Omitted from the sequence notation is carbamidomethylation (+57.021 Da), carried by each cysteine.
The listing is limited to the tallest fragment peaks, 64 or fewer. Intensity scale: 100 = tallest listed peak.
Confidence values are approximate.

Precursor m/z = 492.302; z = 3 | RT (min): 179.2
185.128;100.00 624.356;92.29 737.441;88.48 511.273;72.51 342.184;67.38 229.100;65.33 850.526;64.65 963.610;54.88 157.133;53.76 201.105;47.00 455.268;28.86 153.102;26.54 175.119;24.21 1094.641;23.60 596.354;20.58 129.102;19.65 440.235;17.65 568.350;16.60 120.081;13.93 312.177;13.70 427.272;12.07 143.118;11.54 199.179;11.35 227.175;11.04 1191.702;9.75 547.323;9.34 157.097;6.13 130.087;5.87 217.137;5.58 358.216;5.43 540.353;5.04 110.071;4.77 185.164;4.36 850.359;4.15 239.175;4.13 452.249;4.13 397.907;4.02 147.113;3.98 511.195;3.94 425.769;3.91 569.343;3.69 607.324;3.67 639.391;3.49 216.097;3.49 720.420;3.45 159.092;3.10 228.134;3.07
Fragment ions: y1+ at 175.119 | y2+ at 312.177 | y3+ at 440.235 | y4+ at 511.273 | y5+ at 624.356 | y6+ at 737.441 | y7+ at 850.526 | y7++ at 425.769 | y8+ at 963.610 | y9+ at 1094.641 | y10+ at 1191.702 | y10++ at 596.354 | y10+++ at 397.907 | b2+ at 185.128 | y5-NH3+ at 607.324 | y6-NH3+ at 720.420 | a2+ at 157.133 | internal LL-CO at 199.179 | internal PM-CO at 201.105 | internal LL at 227.175 | internal PM at 229.100 | internal PML at 342.184 | internal MLL at 358.216 | internal PMLL at 455.268 | internal PMLLL at 568.350 | imm H at 110.071
Possible sequences:
  LAVPMLLLIAQHR | near certain, 99%
Modifications: none | Calculated monoisotopic mass: 1473.8854 Da | Bond coverage: 11 of 12 | Protein: THO complex subunit 2 (SHCRBa_103_C06_R_220, A0A059Q143) | Location: 752-764 | Neutral mass: 1473.884 Da

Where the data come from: enzyme=trypsin. MS used: Q Exactive.